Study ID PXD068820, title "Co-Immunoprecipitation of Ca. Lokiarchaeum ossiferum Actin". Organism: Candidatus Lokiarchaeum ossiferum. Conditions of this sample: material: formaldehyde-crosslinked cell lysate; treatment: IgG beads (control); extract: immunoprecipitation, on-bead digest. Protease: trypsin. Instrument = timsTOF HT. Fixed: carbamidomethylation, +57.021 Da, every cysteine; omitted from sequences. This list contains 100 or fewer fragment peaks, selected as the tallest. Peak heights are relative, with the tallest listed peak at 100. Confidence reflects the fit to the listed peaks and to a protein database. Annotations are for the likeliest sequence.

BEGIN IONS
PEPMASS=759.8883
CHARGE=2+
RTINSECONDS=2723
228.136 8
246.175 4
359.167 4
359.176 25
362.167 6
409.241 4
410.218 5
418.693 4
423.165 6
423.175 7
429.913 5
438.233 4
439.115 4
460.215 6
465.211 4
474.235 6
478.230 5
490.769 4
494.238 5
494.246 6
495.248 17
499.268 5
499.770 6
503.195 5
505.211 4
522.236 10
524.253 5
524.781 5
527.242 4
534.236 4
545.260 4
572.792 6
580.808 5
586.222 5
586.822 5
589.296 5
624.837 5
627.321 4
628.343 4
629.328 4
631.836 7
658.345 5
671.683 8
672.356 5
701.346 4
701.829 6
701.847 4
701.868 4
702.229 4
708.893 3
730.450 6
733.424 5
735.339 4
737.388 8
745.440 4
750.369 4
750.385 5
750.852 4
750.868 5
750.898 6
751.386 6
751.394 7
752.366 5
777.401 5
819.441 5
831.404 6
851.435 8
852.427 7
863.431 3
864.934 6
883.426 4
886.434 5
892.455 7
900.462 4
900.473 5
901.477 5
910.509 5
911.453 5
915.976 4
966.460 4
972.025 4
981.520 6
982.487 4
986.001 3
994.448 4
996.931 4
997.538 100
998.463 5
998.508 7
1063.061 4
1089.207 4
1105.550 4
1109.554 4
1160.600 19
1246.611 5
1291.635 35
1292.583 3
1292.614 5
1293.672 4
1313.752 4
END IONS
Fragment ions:
b_2 228.136
b_3 359.176
y_3 409.241
a_4 494.246
y_8 2+ 499.268
y_8 2+ isotope 499.770
b_4-NH3 505.211
b_4 522.236
y_9 2+ 580.808
int PYTNL 589.296
y_11-H2O 2+ 701.346
y_11-NH3 2+ 701.847
precursor-H2O 2+ 750.868
precursor-NH3 2+ 751.386
int PYTNLY 752.366
y_7 900.473
y_7 isotope 901.477
y_8 997.538
y_9 1160.600
y_10 1291.635
Leading candidate: VQMYPYTNLYVK
Estimated probability: 0.90
Mods: none
Calculated mass: 1517.7588 Da
Error: +2.1 ppm
Backbone bonds with an ion: 5 of 11
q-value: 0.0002
Neutral mass: 1517.762 Da
Order not shown by the fragments: V1-Q2, Y6-L9, Y10-K12